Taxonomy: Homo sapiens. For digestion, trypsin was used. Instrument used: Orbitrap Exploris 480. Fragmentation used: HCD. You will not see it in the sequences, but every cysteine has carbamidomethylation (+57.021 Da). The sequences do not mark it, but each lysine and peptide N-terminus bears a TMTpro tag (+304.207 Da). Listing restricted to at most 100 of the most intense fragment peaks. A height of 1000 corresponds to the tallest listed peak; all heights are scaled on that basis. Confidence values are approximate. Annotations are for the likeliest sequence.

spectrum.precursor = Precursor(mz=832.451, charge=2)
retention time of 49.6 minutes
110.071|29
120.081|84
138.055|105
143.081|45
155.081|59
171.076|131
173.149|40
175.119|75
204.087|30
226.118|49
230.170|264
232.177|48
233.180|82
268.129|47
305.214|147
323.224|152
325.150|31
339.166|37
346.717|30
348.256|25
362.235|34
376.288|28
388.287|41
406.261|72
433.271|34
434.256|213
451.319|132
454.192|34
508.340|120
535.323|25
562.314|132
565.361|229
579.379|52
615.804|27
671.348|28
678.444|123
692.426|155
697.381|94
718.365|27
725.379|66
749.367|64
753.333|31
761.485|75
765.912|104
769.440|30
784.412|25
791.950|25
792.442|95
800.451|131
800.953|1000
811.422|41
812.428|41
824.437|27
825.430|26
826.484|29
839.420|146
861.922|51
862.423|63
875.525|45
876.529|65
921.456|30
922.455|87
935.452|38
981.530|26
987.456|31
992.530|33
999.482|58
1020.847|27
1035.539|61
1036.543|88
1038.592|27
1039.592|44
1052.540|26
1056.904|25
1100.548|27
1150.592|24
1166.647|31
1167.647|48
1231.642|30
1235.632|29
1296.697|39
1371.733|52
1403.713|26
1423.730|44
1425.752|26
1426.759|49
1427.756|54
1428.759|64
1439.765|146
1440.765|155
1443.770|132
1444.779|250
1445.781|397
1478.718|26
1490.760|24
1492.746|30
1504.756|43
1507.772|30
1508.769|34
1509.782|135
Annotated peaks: 451.319 = y1 +K, 508.340 = y2 +G, 565.361 = y3 +G, 678.444 = y4 +L, 434.256 = b1 +E, 562.314 = b2 +Q, 725.379 = b3 +Y, 839.420 = b4 +N, 761.485 = y5-CH4SO, 875.525 = y6-CH4SO, 1038.592 = y7-CH4SO, 1166.647 = y8-CH4SO, 922.455 = b5-CH4SO, 1035.539 = b6-CH4SO, 406.261 = a1, 697.381 = a3, 811.422 = a4, 800.451 = p-CH4SO²⁺, 305.214 = tag ion, 812.428 = a4 13C
Suggested sequence: EQYNM(+15.99)LGGK
Conf.: 0.99
Could also be: none
PTMs: oxidation on M5; Elemental formula: C60[13C]14H120N14[15N]4O22S; Bond coverage: 8 of 8; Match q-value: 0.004; Protein match: Desmoglein-1 (DSG1, Q02413); Protein's organism: Homo sapiens; Order not fixed by the main ion series: none